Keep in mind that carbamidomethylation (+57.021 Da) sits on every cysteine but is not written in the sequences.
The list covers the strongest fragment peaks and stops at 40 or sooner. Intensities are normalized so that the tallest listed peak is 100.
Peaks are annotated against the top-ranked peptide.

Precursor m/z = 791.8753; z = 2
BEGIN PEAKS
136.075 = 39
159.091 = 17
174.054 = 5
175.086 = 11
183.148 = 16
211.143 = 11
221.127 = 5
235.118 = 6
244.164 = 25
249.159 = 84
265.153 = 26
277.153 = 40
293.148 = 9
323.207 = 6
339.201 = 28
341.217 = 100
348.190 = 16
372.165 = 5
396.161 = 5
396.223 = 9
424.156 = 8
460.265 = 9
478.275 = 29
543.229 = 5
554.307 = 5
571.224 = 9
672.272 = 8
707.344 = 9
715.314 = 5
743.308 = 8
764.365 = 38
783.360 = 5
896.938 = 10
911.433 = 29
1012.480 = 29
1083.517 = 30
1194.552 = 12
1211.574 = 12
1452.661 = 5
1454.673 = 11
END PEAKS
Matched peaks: [(244.164, "y2 +PK"), (341.217, "y3 +P"), (478.275, "y4 +H"), (707.344, "y7 +GGD"), (764.365, "y8 +G"), (911.433, "y9 +F"), (1012.480, "y10 +T"), (1083.517, "y11 +A"), (1211.574, "y12 +Q"), (1454.673, "y14 +GW"), (372.165, "b3 +QGW"), (323.207, "y3-H2O"), (460.265, "y4-H2O"), (1194.552, "y12-NH3"), (783.360, "prec-NH3 2+"), (235.118, "int(HP)"), (159.091, "imm W")]
Suggested sequence: QGWQATFGGGDHPPK [90%]
Modifications: none | Elemental formula: C71H99N21O21 | Theoretical neutral mass: 1581.7324 Da | Error: +2.3 ppm | Matched intensity: 50% | Cleavages seen: 10 of 14 | Source protein: Glutathione S-transferase class-mu 26 kDa isozyme (P08515) | Position in protein: 204-218 | Taxon: Schistosoma japonicum | Precursor neutral mass: 1581.736 Da | Cleavage: one end was not made by the enzyme

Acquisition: Organism: Mus musculus. The study asks how the Rac-GEF Tiam1 controls neutrophil adhesion, migration and effector responses. Proteins binding nucleotide-free GST-Rac1-G15A were pulled down from fMLP-stimulated wild type and Tiam1 knockout mouse neutrophils and identified by mass spectrometry. Experimental condition: material: neutrophils; treatment: fMLP; bait GST-Rac1-G15A; extract: GST-Rac1-G15A pull-down, high-pH reversed-phase fractions. Enzyme used for proteolysis: trypsin. Acquisition details: instrument Orbitrap Fusion Lumos, fragmentation HCD.